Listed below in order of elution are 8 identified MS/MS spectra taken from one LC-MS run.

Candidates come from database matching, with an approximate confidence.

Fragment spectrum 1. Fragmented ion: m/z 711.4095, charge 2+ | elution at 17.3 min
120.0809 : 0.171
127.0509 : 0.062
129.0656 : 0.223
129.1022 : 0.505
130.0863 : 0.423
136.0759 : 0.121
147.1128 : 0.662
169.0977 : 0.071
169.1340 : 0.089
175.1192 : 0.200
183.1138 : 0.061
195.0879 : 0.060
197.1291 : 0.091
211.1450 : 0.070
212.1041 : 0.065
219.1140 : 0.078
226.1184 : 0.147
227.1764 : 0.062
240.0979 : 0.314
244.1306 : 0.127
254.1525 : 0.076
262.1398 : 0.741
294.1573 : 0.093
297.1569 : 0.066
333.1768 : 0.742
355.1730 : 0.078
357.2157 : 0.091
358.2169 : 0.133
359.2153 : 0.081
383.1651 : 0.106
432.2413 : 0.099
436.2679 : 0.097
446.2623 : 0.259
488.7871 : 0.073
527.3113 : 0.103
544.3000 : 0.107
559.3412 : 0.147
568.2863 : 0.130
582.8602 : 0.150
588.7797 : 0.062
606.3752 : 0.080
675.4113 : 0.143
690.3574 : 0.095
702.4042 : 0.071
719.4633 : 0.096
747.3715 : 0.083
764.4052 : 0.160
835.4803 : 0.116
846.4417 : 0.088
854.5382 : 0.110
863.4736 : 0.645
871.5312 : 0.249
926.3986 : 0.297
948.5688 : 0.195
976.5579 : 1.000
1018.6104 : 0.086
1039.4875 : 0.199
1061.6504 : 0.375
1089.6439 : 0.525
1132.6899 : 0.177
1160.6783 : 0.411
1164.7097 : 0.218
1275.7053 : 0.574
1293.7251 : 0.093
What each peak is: 147.1128 y1 +K; 262.1398 y2 +D; 333.1768 y3 +A; 446.2623 y4 +I; 559.3412 y5 +L; 854.5382 y8 +PVV; 1164.7097 y11 +PGR; 582.8602 y11++; 568.2863 b5; 764.4052 b7 +PV; 863.4736 b8 +V; 432.2413 b8++; 976.5579 b9 +L; 488.7871 b9++; 1089.6439 b10 +I; 1160.6783 b11 +A; 1275.7053 b12 +D; 129.1022 y1-H2O; 130.0863 y1-NH3; 244.1306 y2-H2O; 240.0979 b2-H2O; 747.3715 b7-NH3; 846.4417 b8-NH3; 835.4803 a8; 948.5688 a9; 1061.6504 a10; 1132.6899 a11; 702.4042 p-H2O++; 169.1340 internal-PV-CO; 197.1291 internal-PV; 226.1184 internal-QP; 227.1764 internal-LI; 606.3752 internal-PGRPVV
Sequences that fit:
- (ac)-SQPGRPVVLIADK: 99%
Precursor mass error: +0.4 ppm

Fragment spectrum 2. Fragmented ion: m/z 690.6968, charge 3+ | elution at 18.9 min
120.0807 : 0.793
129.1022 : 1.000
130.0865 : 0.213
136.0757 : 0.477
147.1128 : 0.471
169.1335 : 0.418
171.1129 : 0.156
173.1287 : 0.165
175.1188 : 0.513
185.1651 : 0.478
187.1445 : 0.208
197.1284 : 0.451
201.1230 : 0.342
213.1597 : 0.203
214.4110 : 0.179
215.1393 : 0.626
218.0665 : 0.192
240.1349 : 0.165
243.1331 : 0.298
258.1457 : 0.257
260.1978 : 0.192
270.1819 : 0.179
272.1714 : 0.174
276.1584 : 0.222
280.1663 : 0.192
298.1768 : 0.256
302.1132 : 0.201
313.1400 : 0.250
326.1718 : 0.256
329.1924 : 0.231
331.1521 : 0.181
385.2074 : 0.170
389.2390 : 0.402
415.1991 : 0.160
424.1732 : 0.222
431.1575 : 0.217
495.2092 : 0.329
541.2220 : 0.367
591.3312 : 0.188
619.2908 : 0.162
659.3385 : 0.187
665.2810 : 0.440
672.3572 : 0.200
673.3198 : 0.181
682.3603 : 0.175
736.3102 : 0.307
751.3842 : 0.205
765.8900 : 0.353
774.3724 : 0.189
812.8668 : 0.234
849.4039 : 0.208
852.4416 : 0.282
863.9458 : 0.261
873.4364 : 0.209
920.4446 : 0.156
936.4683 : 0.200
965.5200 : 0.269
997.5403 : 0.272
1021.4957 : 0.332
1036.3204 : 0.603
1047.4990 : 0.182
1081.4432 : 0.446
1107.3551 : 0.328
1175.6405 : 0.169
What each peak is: 175.1188 y1 +R; 272.1714 y2 +P; 329.1924 y3 +G; 774.3724 y7; 873.4364 y8 +V; 765.8900 y15++; 863.9458 y17++ +PV; 243.1331 b2 +EI; 326.1718 b3-H2O; 215.1393 a2
Sequences that fit:
- EITPVTLADGTVVSKDDGPR: 90%
Precursor mass error: +2.2 ppm

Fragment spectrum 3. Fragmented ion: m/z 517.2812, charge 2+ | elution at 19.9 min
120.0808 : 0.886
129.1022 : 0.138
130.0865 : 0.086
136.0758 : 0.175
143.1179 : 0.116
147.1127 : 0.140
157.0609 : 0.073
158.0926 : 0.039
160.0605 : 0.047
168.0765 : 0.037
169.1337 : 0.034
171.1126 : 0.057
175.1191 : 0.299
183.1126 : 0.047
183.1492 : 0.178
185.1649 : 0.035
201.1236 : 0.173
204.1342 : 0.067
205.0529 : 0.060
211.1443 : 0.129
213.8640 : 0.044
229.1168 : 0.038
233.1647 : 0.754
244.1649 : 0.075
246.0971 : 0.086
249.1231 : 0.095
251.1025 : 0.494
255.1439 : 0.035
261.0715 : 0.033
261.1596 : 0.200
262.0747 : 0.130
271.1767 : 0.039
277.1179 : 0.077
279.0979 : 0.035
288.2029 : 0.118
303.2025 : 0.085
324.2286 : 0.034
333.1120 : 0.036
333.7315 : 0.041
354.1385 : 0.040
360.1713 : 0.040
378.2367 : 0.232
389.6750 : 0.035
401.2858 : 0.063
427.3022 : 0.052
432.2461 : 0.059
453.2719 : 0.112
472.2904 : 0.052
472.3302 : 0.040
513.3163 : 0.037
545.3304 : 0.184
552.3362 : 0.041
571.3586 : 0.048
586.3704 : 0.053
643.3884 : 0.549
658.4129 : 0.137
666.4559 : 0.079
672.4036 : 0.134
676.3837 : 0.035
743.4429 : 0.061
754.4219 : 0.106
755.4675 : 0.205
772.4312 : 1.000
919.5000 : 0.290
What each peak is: 147.1127 y1 +K; 204.1342 y2 +G; 303.2025 y3 +V; 432.2461 y4 +E; 545.3304 y5 +I; 658.4129 y6 +L; 755.4675 y7 +P; 378.2367 y7++; 279.0979 b2 +DY; 129.1022 y1-H2O; 130.0865 y1-NH3; 251.1025 a2; 324.2286 internal-PLI; 453.2719 internal-PLIE; 552.3362 internal-PLIEV; 136.0758 immonium Y
Sequences that fit:
- DYPLIEVGK: 99%
Precursor mass error: -1.3 ppm

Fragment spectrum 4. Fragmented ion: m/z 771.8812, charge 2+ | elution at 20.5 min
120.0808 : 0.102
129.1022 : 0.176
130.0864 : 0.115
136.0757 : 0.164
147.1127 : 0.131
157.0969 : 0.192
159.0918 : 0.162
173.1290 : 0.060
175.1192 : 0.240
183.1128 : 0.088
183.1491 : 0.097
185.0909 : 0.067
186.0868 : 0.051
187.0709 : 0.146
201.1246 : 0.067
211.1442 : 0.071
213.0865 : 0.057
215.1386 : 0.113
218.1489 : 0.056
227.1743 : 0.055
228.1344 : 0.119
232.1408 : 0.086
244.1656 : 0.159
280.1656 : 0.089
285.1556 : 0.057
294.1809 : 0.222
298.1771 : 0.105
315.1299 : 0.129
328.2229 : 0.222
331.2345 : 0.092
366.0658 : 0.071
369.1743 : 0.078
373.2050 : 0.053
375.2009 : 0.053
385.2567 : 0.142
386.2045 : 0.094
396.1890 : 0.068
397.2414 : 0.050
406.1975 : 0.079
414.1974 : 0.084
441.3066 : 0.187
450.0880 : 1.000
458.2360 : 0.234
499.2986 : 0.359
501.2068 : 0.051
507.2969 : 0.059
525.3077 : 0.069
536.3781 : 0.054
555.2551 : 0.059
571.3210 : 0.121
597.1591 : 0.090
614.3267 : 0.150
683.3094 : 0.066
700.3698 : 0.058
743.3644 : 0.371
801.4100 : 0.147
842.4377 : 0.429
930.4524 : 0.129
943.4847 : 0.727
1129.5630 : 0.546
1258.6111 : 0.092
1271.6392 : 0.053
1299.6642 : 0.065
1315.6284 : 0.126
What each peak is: 175.1192 y1 +R; 385.2567 y3 +PL; 499.2986 y4 +N; 614.3267 y5 +D; 743.3644 y6 +E; 842.4377 y7 +V; 943.4847 y8 +T; 1129.5630 y9 +W; 1258.6111 y10 +E; 1315.6284 y11 +G; 157.0969 b2 +VG; 228.1344 b3 +A; 285.1556 b4 +G; 414.1974 b5 +E; 396.1890 b5-H2O; 683.3094 b7-H2O; 129.1022 a2; 386.2045 a5; 173.1290 internal-TV-CO; 183.1128 internal-TV-H2O; 183.1491 internal-PL-CO; 186.0868 internal-GAG; 187.0709 internal-GE; 201.1246 internal-TV; 211.1442 internal-PL; 315.1299 internal-GAGE; 159.0918 immonium W
Sequences that fit:
- VGAGEWTVEDNPLR: 99%
Precursor mass error: +0.3 ppm

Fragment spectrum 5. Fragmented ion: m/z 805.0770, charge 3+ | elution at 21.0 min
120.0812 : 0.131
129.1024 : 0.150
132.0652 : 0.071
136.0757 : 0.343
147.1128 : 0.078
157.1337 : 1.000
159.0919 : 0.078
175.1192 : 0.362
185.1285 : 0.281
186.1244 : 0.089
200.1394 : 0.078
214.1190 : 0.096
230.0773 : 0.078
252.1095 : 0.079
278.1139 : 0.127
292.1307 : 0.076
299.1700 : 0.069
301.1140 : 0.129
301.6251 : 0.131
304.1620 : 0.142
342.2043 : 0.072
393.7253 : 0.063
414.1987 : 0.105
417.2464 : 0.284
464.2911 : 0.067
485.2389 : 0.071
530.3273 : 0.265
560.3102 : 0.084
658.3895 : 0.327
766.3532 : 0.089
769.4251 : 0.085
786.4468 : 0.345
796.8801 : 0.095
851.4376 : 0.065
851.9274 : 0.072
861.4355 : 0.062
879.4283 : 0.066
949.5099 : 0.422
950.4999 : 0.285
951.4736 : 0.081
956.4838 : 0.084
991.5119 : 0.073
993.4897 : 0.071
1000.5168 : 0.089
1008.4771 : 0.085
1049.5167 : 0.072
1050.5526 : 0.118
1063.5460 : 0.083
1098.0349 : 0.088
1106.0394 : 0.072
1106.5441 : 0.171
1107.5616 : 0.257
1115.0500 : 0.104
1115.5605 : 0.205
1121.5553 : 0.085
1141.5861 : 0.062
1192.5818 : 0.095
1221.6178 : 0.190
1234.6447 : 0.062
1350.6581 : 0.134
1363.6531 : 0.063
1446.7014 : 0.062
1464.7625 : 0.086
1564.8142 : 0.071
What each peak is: 175.1192 y1 +R; 304.1620 y2 +E; 417.2464 y3 +L; 530.3273 y4 +I; 658.3895 y5 +Q; 786.4468 y6 +Q; 393.7253 y6++; 949.5099 y7 +Y; 1050.5526 y8 +T; 1107.5616 y9 +G; 1221.6178 y10 +N; 1350.6581 y11 +E; 1564.8142 y13 +TI; 851.4376 y14++ +H; 1000.5168 y17++ +AIN; 1115.0500 y19++ +ND; 185.1285 b2 +AI; 299.1700 b3 +N; 414.1987 b4 +D; 485.2389 b5 +A; 1063.5460 b10; 1192.5818 b11 +E; 1363.6531 b13 +NG; 769.4251 y6-NH3; 956.4838 y16-NH3++; 991.5119 y17-H2O++; 1049.5167 y18-NH3++; 1106.0394 y19-H2O++; 1106.5441 y19-NH3++; 1446.7014 b14-H2O; 157.1337 a2; 230.0773 internal-ND; 252.1095 internal-NH; 292.1307 internal-YQ; 301.1140 internal-NDA; 136.0757 immonium Y; 1115.5605 y19++ iso1
Sequences that fit:
- AINDAINHTIENGTYQQILER: 99%
Precursor mass error: +2.4 ppm

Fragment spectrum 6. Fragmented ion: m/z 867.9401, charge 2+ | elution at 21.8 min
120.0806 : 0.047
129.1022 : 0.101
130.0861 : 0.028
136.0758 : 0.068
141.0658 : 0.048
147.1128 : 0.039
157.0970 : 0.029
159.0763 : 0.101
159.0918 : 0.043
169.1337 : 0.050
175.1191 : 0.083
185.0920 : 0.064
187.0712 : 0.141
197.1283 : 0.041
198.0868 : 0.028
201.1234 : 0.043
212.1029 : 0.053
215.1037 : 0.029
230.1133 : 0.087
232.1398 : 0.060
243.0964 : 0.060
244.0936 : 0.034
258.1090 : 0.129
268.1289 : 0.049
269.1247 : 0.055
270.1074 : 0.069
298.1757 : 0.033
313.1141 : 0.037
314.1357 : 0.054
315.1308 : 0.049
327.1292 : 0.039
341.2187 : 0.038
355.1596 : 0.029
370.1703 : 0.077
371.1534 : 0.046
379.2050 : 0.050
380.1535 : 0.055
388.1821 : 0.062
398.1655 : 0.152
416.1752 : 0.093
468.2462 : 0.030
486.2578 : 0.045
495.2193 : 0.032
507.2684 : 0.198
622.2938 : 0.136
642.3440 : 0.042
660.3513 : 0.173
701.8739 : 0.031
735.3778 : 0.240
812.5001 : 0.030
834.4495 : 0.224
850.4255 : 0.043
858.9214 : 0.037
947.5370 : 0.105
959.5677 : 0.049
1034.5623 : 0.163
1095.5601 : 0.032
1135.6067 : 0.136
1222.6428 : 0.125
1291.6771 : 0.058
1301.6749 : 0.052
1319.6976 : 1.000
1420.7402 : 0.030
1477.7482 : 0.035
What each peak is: 175.1191 y1 +R; 232.1398 y2 +G; 379.2050 y3 +F; 507.2684 y4 +Q; 622.2938 y5 +D; 735.3778 y6 +L; 834.4495 y7 +V; 947.5370 y8 +L; 1034.5623 y9 +S; 1135.6067 y10 +T; 1222.6428 y11 +S; 1319.6976 y12 +P; 660.3513 y12++; 1420.7402 y13 +T; 1477.7482 y14 +G; 187.0712 b2 +GE; 258.1090 b3 +A; 315.1308 b4 +G; 416.1752 b5 +T; 1301.6749 y12-H2O; 701.8739 y13-H2O++; 398.1655 b5-H2O; 495.2193 b6-H2O; 1095.5601 b12-H2O; 159.0763 a2; 230.1133 a3; 388.1821 a5; 858.9214 p-H2O++; 157.0970 internal-PS-CO; 185.0920 internal-PS; 201.1234 internal-SL; 244.0936 internal-DQ; 486.2578 internal-PSTSL; 120.0806 immonium F
Sequences that fit:
- GEAGTPSTSLVLDQFGR: 99%
Precursor mass error: +4.2 ppm

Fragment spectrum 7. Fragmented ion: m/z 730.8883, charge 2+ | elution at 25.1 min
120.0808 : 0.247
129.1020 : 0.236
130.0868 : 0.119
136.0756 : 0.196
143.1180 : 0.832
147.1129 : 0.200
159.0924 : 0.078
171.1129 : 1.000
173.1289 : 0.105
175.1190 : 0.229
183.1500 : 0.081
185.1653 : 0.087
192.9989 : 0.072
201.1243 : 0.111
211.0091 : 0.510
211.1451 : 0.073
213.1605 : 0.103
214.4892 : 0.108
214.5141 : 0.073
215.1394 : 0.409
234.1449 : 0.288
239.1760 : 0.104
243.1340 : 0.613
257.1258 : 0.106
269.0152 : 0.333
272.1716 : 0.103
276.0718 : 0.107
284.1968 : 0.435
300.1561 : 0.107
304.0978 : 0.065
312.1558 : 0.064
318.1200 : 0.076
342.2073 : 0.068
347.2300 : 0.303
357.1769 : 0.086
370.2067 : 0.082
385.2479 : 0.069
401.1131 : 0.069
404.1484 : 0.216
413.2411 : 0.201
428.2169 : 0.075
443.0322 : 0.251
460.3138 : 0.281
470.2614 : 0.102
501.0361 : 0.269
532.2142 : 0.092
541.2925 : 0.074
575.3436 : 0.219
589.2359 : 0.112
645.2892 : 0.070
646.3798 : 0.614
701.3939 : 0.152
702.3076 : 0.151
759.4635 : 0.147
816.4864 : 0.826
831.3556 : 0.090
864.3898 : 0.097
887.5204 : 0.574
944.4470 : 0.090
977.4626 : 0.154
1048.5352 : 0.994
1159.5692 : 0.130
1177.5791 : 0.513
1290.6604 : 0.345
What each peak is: 147.1129 y1 +K; 234.1449 y2 +S; 347.2300 y3 +L; 460.3138 y4 +I; 575.3436 y5 +D; 646.3798 y6 +A; 759.4635 y7 +I; 816.4864 y8 +G; 887.5204 y9 +A; 1048.5352 y10 +C[+58.0055]; 1177.5791 y11 +E; 1290.6604 y12 +L; 171.1129 b2 +AV; 284.1968 b3 +L; 413.2411 b4 +E; 645.2892 b6 +C[+58.0055]A; 702.3076 b7 +G; 129.1020 y1-H2O; 130.0868 y1-NH3; 1159.5692 y11-H2O; 143.1180 a2; 385.2479 a4; 173.1289 internal-LS-CO; 185.1653 internal-VL-CO; 201.1243 internal-LS; 213.1605 internal-VL; 215.1394 internal-LE-CO; 243.1340 internal-LE; 300.1561 internal-IAD; 357.1769 internal-GIAD; 404.1484 internal-LEC[+58.0055]
Sequences that fit:
- AVLEC[+58.0055]AGIADILSK: 90%

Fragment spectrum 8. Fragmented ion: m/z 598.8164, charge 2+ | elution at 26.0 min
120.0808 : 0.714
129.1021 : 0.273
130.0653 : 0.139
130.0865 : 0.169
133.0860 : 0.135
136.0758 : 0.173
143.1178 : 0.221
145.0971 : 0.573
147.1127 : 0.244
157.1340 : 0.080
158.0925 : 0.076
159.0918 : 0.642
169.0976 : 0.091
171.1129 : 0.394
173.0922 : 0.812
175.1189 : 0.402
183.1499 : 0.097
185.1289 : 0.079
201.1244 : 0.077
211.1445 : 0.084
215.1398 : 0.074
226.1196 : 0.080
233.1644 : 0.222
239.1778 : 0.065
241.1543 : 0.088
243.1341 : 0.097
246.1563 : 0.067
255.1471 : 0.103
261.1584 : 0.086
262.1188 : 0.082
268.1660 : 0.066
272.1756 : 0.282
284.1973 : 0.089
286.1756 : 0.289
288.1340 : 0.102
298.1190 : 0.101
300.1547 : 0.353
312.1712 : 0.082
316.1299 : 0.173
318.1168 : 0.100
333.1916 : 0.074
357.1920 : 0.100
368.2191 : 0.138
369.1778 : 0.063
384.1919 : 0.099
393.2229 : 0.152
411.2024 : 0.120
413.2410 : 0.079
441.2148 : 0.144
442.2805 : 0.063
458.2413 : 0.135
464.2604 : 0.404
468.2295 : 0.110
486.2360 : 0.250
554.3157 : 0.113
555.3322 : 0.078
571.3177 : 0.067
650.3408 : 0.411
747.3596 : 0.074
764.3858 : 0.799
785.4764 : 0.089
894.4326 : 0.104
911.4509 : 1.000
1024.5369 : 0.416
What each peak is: 175.1189 y1 +R; 246.1563 y2 +A; 393.2229 y3 +F; 464.2604 y4 +A; 650.3408 y5 +W; 764.3858 y6 +N; 911.4509 y7 +F; 1024.5369 y8 +L; 173.0922 b2 +TA; 286.1756 b3 +L; 158.0925 y1-NH3; 747.3596 y6-NH3; 894.4326 y7-NH3; 268.1660 b3-H2O; 145.0971 a2; 157.1340 internal-AL-CO; 185.1289 internal-AL; 233.1644 internal-LF-CO; 261.1584 internal-LF; 262.1188 internal-FN; 120.0808 immonium F; 159.0918 immonium W
Sequences that fit:
- TALFNWAFAR: 99%
Precursor mass error: +3.7 ppm

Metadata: The sample was digested using trypsin. For these measurements the instrument was Q Exactive HF and fragmentation was done by HCD.